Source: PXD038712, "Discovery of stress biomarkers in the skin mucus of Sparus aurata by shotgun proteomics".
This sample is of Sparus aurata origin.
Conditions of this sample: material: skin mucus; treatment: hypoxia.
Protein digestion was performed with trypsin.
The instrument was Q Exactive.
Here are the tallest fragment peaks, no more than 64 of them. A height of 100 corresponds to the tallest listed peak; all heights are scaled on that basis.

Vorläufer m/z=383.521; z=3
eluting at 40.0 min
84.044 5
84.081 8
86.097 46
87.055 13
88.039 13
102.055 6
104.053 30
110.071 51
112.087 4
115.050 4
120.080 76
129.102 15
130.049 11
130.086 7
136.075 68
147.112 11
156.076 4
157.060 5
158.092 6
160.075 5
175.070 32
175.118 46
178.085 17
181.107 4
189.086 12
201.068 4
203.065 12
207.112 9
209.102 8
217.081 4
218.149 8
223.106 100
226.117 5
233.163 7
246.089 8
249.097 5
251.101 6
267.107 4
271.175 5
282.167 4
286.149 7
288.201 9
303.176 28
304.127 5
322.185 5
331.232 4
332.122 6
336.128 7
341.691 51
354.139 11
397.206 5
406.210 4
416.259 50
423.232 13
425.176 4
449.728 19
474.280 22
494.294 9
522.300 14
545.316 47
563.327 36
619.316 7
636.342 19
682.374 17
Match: SYSEHAWIR
Assignment confidence: 99%
Also possible: none
Chemical formula: C52H73N15O15
Matched intensity: 53%
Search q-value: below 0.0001
Organism: Sparus aurata
Neutral mass: 1147.541 Da
Labelled peaks:
ion	m/z
imm(E-H2O)	84.044
imm(L/I)	86.097
imm(E)	102.055
imm(H)	110.071
imm(R-NH3)	112.087
imm(Y)	136.075
y1-NH3	158.092
y1	175.118
internal-HA-CO	181.107
internal-SE-CO	189.086
internal-HA	209.102
internal-SE	217.081
a2	223.106
internal-EH-H2O	249.097
b2	251.101
internal-EH	267.107
y2-NH3	271.175
y2	288.201
internal-SEH-H2O	336.128
y5++	341.691
internal-SEH	354.139
y6-H2O++	397.206
y6++	406.210
internal-SEHA	425.176
y7++	449.728
y3	474.280
y4	545.316
y5	682.374